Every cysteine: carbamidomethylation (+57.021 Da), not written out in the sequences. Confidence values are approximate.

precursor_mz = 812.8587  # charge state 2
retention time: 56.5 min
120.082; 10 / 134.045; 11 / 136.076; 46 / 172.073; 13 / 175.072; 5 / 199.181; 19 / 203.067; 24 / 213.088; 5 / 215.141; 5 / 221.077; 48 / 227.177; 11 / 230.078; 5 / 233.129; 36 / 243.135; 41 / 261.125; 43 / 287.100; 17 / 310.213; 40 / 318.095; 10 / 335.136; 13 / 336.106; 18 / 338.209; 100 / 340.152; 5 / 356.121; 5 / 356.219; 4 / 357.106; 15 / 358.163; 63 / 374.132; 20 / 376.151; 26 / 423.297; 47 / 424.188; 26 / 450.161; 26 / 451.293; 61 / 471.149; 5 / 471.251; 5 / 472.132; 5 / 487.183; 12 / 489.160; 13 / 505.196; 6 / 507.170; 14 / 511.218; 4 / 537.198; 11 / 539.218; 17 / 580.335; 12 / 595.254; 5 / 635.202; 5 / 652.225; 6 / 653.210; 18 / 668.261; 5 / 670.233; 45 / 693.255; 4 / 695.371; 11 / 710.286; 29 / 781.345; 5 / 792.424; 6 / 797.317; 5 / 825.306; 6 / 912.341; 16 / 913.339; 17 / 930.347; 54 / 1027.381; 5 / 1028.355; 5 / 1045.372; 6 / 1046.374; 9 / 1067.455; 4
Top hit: (-17.03)-QLIIEDPYYGNDSD
Assignment confidence: 0.99
Monoisotopic mass: 1623.6940 Da
Intensity explained: 86%
Protein match: Low molecular weight phosphotyrosine protein phosphatase (ACP1, P24666)
Species: Homo sapiens
Order not fixed by the main ion series: Q1-I3, G10-N11
Fragment matches:
120.082; 10 (?) / 134.045; 11 (y1) / 136.076; 46 (immonium Y) / 172.073; 13 (internal GN) / 175.072; 5 (?) / 199.181; 19 (internal LI-CO) / 203.067; 24 (y2-H2O) / 213.088; 5 (internal DP) / 215.141; 5 (internal IE-CO) / 221.077; 48 (y2) / 227.177; 11 (internal LI) / 230.078; 5 (internal ND) / 233.129; 36 (internal PY-CO) / 243.135; 41 (internal IE) / 261.125; 43 (internal PY) / 287.100; 17 (internal GND) / 310.213; 40 (a3) / 318.095; 10 (y3-H2O) / 335.136; 13 (internal YGN) / 336.106; 18 (y3) / 338.209; 100 (b3) / 340.152; 5 (internal IED-H2O) / 356.121; 5 (?) / 356.219; 4 (internal IIE) / 357.106; 15 (?) / 358.163; 63 (internal IED) / 374.132; 20 (internal GNDS) / 376.151; 26 (internal DPY) / 423.297; 47 (a4) / 424.188; 26 (internal PYY) / 450.161; 26 (internal YGND) / 451.293; 61 (b4) / 471.149; 5 (?) / 471.251; 5 (?) / 472.132; 5 (?) / 487.183; 12 (?) / 489.160; 13 (y5-H2O) / 505.196; 6 (internal EDPY) / 507.170; 14 (y5) / 511.218; 4 (?) / 537.198; 11 (?) / 539.218; 17 (internal DPYY) / 580.335; 12 (b5) / 595.254; 5 (internal PYYGN) / 635.202; 5 (?) / 652.225; 6 (y6-H2O) / 653.210; 18 (y6-NH3) / 668.261; 5 (?) / 670.233; 45 (y6) / 693.255; 4 (?) / 695.371; 11 (?) / 710.286; 29 (?) / 781.345; 5 (?) / 792.424; 6 (b7) / 797.317; 5 (?) / 825.306; 6 (?) / 912.341; 16 (y8-H2O) / 913.339; 17 (y8-H2O isotope) / 930.347; 54 (y8) / 1027.381; 5 (?) / 1028.355; 5 (y9-NH3) / 1045.372; 6 (y9) / 1046.374; 9 (?) / 1067.455; 4 (?)

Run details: In terms of species, the sample is from Homo sapiens. Dissociation method: HCD.